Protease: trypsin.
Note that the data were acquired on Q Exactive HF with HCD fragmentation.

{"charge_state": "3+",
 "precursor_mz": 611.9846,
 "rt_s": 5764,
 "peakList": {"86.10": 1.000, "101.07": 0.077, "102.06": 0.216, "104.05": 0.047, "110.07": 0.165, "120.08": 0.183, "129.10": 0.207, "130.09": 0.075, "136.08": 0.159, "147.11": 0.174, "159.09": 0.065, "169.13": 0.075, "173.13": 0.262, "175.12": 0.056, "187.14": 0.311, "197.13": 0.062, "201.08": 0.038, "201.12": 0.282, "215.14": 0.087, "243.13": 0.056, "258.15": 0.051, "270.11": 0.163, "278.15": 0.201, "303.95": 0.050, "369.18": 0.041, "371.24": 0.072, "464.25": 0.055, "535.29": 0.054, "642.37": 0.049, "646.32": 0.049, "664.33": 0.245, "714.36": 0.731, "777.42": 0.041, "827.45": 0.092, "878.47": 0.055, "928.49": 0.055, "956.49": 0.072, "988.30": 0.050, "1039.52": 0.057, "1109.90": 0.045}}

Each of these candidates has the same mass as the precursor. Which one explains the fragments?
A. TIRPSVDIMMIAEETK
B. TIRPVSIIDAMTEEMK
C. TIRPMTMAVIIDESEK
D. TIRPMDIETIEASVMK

D, namely TIRPMDIETIEASVMK.

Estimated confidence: 99%
Peak identities: 147.11 is y1, 278.15 is y2, 464.25 is y4, 535.29 is y5, 664.33 is y6, 777.42 is y7, 878.47 is y8, 215.14 is b2, 371.24 is b3, 714.36 is b6, 827.45 is b7, 956.49 is b8, 129.10 is y1-H2O, 130.09 is y1-NH3, 646.32 is y6-H2O, 197.13 is b2-H2O, 1039.52 is b9-H2O, 187.14 is a2, 928.49 is a8, 243.13 is internal IE, 258.15 is internal ASV, 86.10 is immonium L/I, 102.06 is immonium E, 104.05 is immonium M